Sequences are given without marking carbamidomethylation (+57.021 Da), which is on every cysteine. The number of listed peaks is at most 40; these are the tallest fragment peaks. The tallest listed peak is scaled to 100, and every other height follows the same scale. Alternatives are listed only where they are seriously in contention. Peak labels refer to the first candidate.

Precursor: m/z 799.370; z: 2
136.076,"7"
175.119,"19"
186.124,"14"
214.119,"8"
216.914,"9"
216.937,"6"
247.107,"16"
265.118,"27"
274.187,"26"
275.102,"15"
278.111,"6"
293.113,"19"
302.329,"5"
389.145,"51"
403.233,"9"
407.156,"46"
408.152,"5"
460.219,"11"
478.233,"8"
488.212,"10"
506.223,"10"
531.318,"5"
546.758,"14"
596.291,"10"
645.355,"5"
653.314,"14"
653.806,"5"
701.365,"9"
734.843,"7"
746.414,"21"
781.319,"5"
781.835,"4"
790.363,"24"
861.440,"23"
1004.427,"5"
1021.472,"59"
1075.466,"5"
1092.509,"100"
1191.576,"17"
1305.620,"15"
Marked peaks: {"175.119": "y1 +R", "274.187": "y2 +V", "403.233": "y3 +E", "746.414": "y6 +TNK", "861.440": "y7 +D", "1021.472": "y8 +C", "1092.509": "y9 +A", "546.758": "y9++", "1191.576": "y10 +V", "596.291": "y10++", "1305.620": "y11 +N", "653.314": "y11++", "734.843": "y12++ +Y", "293.113": "b2 +EY", "407.156": "b3 +N", "506.223": "b4 +V", "275.102": "b2-H2O", "389.145": "b3-H2O", "488.212": "b4-H2O", "265.118": "a2", "478.233": "a4", "790.363": "p-H2O++", "186.124": "int(NV-CO)", "214.119": "int(NV)", "278.111": "int(YN)", "136.076": "Imm-Y"}
Putative peptide: EYNVACDTNKEVR (prob. 0.99)
Modifications: only the fixed ones; Matched intensity: 86%; Bond coverage: 10 of 12; Organism: Giardia duodenalis

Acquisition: The biological material was derived from Giardia duodenalis assemblage B. The study tests how stable transfection with a plasmid expressing a foreign gene (E. coli glucuronidase A, GusA, with a puromycin resistance marker) changes the whole proteome of Giardia lamblia WBC6 trophozoites. Untransfected and GusA-transfected trophozoites were compared by label-free shotgun proteomics with three biological replicates each and three repeat injections. Sample conditions: strain: WBC6; material: trophozoites; genotype: wild type (untransfected); medium: modified TYI-S-33. The protease here was trypsin. Fragment spectra were generated by HCD and measured on Q Exactive HF.